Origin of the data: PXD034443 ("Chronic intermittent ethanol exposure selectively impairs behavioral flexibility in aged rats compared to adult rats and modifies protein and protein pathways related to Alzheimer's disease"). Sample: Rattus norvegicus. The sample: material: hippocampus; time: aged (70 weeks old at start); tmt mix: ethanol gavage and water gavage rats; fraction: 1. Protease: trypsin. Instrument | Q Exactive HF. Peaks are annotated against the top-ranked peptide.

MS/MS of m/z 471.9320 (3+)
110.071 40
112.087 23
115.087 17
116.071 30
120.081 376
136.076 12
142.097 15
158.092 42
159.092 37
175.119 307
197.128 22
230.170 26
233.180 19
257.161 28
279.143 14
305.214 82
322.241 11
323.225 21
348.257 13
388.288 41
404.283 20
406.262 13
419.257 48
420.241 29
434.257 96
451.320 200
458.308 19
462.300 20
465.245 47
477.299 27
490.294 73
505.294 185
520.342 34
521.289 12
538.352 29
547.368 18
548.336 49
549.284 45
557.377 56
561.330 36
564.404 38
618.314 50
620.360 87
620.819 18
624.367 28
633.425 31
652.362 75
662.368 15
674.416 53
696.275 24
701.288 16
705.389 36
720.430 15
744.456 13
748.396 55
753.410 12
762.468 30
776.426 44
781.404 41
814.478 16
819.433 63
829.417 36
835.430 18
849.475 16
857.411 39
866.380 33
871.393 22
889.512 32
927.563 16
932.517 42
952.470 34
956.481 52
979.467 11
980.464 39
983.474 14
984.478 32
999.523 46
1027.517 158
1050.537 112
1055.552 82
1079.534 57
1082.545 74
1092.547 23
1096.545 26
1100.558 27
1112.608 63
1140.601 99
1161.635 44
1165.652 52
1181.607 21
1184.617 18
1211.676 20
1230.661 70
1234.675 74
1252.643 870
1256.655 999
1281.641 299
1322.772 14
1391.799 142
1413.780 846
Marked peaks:
175.119: y(1) +R
458.308: y(4) +AIV
557.377: y(5) +V
465.245: b(1) +[TMTpro]-C[Carbamidomethyl]
857.411: b(5)
956.481: b(6) +V
1027.517: b(7) +A
1140.601: b(8) +I
158.092: y(1)-NH3
257.161: y(2)-NH3
748.396: y(7)-NH3
819.433: y(8)-NH3
932.517: y(9)-NH3
829.417: a(5)
999.523: a(7)
1112.608: a(8)
1413.780: precursor
112.087: imm(R-NH3)
305.214: whole tag
Proposed sequence: [TMTpro]-C[Carbamidomethyl]IAGEVAIVR with a sodium ion in place of a proton (+21.982 Da) (unlocalised)
Est. probability: 40%
Measured neutral mass: 1412.774 Da